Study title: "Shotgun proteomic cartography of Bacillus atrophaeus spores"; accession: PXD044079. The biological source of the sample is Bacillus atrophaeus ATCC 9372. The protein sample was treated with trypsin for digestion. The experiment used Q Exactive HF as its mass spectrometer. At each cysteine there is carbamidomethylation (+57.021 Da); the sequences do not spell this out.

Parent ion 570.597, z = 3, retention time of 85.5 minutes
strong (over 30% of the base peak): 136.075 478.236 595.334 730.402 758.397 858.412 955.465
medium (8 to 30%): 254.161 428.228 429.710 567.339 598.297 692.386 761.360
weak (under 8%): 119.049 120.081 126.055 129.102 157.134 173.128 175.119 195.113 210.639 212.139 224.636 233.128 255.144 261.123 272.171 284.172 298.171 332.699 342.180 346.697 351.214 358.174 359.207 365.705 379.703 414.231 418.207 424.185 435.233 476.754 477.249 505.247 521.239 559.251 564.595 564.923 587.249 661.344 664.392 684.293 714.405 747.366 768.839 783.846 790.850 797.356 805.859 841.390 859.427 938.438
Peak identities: -
Interpretation: no reliable match
Measured neutral mass: 1708.769 Da